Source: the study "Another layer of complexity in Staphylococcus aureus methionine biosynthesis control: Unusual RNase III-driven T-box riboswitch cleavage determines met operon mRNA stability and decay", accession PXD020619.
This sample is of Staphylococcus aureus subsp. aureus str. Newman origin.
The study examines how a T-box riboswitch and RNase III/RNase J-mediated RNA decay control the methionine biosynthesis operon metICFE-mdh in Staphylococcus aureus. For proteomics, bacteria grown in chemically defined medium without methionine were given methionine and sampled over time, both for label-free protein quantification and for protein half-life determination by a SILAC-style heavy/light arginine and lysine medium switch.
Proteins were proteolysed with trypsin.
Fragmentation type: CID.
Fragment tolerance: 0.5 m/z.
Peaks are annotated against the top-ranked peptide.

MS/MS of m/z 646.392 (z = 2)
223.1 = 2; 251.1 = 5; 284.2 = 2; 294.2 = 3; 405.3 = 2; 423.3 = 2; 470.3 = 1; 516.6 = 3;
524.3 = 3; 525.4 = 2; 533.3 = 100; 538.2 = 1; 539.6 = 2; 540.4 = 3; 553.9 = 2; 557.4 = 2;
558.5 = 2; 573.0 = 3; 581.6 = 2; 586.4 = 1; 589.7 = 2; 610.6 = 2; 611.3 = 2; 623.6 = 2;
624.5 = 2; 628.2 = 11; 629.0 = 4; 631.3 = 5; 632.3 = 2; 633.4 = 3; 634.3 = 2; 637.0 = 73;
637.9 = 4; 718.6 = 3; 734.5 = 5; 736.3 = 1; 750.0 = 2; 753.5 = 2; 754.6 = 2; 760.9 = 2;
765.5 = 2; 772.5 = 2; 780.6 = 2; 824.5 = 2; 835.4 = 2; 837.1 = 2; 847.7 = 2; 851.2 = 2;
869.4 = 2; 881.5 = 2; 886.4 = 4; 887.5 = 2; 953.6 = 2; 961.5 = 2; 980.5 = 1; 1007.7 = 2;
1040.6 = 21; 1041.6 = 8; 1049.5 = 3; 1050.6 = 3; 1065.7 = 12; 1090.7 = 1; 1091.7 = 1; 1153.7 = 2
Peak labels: 581.6 y5+ | 718.6 y6+ | 1065.7 y9+ | 533.3 y9++ | 637.0 prec-H2O++
Peptide candidates:
1. IIPSYHALIVR[Label:13C(6)15N(4)] (prob. 0.95)
Chemical formula: C55[13C]6H100N12[15N]4O14
Monoisotopic mass: 1290.7688 Da
Matched intensity: 53%
Backbone bonds with an ion: 3 of 10
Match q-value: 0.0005
Organism: Staphylococcus aureus
Precursor neutral mass: 1290.769 Da